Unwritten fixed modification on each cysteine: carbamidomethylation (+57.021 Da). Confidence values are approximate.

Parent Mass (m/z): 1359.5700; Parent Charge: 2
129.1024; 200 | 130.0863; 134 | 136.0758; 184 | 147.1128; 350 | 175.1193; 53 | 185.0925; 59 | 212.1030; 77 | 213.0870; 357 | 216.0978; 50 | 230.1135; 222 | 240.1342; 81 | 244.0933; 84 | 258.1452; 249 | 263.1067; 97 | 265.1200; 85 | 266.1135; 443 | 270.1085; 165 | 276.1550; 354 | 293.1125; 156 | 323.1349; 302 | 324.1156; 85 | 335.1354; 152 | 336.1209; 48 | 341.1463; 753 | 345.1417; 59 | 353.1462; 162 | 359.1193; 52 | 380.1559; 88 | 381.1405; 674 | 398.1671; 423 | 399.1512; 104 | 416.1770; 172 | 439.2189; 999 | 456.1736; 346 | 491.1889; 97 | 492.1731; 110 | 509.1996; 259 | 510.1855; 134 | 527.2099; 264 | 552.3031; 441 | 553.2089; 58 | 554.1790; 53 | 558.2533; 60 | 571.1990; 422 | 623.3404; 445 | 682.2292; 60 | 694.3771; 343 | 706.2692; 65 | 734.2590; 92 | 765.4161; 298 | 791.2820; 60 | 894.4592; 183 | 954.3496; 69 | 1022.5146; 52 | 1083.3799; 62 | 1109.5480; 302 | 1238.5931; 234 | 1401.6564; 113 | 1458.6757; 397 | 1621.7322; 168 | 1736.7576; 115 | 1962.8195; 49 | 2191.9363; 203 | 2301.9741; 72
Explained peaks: {"y1 +K": 147.1128, "y2 +E": 276.1550, "y3 +Y": 439.2189, "y4 +I": 552.3031, "y5 +A": 623.3404, "y6 +A": 694.3771, "y7 +A": 765.4161, "y8 +E": 894.4592, "y9 +Q": 1022.5146, "y10 +S": 1109.5480, "y11 +E": 1238.5931, "y12 +Y": 1401.6564, "y13 +G": 1458.6757, "y14 +Y": 1621.7322, "y15 +D": 1736.7576, "y19": 2191.9363, "b4": 399.1512, "b5 +Q": 527.2099, "y1-18": 129.1024, "y1-17": 130.0863, "y2-18": 258.1452, "y17-17": 1962.8195, "y20-18": 2301.9741, "b3-18": 266.1135, "b4-18": 381.1405, "b5-18": 509.1996, "b5-17": 510.1855, "int(PD-28)": 185.0925, "int(PD)": 213.0870, "int(SQ)": 216.0978, "int(DQ)": 244.0933, "int(YE-28)": 265.1200, "int(GPD)": 270.1085, "int(YE)": 293.1125, "int(DYG)": 336.1209, "int(PDQ)": 341.1463, "int(ESQ)": 345.1417, "int(DQD)": 359.1193, "int(GPDQ)": 398.1671, "int(SQEA)": 416.1770, "int(DQPD)": 456.1736, "int(PDQDD)": 571.1990, "int(PDQDDY)": 734.2590, "immonium Y": 136.0758}
Candidate sequences:
1. EGPDQPDQDDYGYESQEAAAIYEK (firm, 99%)
Mods: none; Chemical formula: C116H164N28O48; Share of listed intensity explained: 85%

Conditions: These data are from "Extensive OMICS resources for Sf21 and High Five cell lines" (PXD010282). Species in the dataset: Spodoptera frugiperda and Trichoplusia ni. Sample details: strain: Sf21; material: cells; extract: tryptic peptides, high pH reversed-phase prefractionated; method: MaxQuant Andromeda peak list, HCD FTMS. Protease for the digest: trypsin. Note that fragments of known charge are reported as if singly charged.